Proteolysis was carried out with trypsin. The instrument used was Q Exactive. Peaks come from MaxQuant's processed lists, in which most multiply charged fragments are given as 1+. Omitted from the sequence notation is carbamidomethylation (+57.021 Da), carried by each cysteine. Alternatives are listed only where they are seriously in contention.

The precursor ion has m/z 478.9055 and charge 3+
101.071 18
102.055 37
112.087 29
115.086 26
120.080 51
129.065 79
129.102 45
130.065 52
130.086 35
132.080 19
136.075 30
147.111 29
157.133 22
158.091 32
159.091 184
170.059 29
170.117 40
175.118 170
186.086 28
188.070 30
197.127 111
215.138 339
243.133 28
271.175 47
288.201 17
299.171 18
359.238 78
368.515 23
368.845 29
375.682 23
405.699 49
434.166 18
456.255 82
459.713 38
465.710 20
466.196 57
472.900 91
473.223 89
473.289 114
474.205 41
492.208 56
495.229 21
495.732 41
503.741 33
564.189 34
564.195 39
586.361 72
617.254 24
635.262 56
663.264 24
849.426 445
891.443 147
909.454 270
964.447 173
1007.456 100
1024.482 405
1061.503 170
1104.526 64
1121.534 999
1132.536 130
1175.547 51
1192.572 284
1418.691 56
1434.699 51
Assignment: EIAPDVWINAIR with a calcium ion in place of two protons (+37.947 Da); the site is not settled
Certainty: fairly confident, 90%
What each peak is: a1 102.055; R-NH3 immonium 112.087; y1-NH3 158.091; W immonium 159.091; y1 175.118; internal NA 186.086; a2 215.138; b2 243.133; y2-NH3 271.175; y2 288.201; internal INA 299.171; y3 359.238; y4-NH3 456.255; prec-H2O^3+ 472.900; prec-NH3^3+ 473.223; y8-H2O^2+ 503.741; b5 564.195; y5 586.361; b6 663.264; y8-NH3 1007.456; y8 1024.482; y9 1121.534; y10-NH3 1175.547; y10 1192.572; prec 1434.699